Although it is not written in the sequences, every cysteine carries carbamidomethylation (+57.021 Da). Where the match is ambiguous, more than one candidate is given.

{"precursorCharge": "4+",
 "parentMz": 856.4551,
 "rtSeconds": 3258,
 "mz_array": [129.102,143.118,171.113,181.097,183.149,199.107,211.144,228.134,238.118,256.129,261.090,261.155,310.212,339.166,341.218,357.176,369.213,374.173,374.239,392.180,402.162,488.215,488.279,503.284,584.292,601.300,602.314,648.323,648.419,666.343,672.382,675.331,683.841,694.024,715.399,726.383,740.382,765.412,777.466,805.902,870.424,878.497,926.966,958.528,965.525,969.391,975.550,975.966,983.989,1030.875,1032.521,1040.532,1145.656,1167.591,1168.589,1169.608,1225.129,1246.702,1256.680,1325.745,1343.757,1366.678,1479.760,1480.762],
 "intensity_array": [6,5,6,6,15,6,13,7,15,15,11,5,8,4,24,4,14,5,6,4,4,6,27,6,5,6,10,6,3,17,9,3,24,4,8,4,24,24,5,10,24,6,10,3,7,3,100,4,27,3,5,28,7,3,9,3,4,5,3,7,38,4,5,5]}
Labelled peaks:
m/z 261.155: y(2) +NK
m/z 374.239: y(3) +L
m/z 503.284: y(4) +E
m/z 666.343: y(5) +Y
m/z 765.412: y(6) +V
m/z 878.497: y(7) +I
m/z 975.550: y(8) +P
m/z 488.279: y(8)(2+)
m/z 1145.656: y(10) +GI
m/z 1246.702: y(11) +T
m/z 1343.757: y(12) +P
m/z 672.382: y(12)(2+)
m/z 171.113: b(2) +GI
m/z 648.419: b(6)
m/z 777.466: b(7) +E
m/z 965.525: b(9) +GM
m/z 1167.591: b(11) +SD
m/z 584.292: b(11)(2+)
m/z 648.323: b(12)(2+) +Q
m/z 1366.678: b(13) +A
m/z 683.841: b(13)(2+)
m/z 1479.760: b(14) +I
m/z 740.382: b(14)(2+)
m/z 805.902: b(15)(2+) +M
m/z 870.424: b(16)(2+) +E
m/z 926.966: b(17)(2+) +L
m/z 983.989: b(18)(2+) +N
m/z 1040.532: b(19)(2+) +L
m/z 694.024: b(19)(3+)
m/z 129.102: y(1)-H2O
m/z 958.528: y(8)-NH3
m/z 1325.745: y(12)-H2O
m/z 675.331: b(13)-NH3(2+)
m/z 143.118: a(2)
m/z 181.097: int PT-H2O
m/z 183.149: int LP-CO
m/z 199.107: int PT
m/z 211.144: int LP
m/z 228.134: int LN
m/z 238.118: int PTG-H2O
m/z 256.129: int PTG
m/z 261.090: int ME
m/z 310.212: int PIV
m/z 339.166: int ELN-H2O
m/z 341.218: int LNL
m/z 357.176: int ELN
m/z 369.213: int LPTG
m/z 374.173: int IME
m/z 392.180: int VYE
m/z 402.162: int SDQA
m/z 488.215: int MELN
m/z 602.314: int PIVYE
m/z 715.399: int PIVYEL
m/z 1480.762: b(14) 13C
ID: GIVKHLEGMSDQAIMELNLPTGIPIVYELNK
Match probability: 99%
Modifications: none | Formula: C153H252N38O46S2 | Theoretical neutral mass: 3421.7989 Da | Precursor mass error: -2.2 ppm | Bond coverage: 22 of 30 | Source protein: Phosphoglycerate mutase 2 (PGAM2, P15259) | Order taken from the database: G1-I2, V3-L6, G8-M9, S10-D11, G22-I23, N30-K31

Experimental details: Material from Homo sapiens was analysed. Peptides were generated by digestion with trypsin. Fragmented by HCD.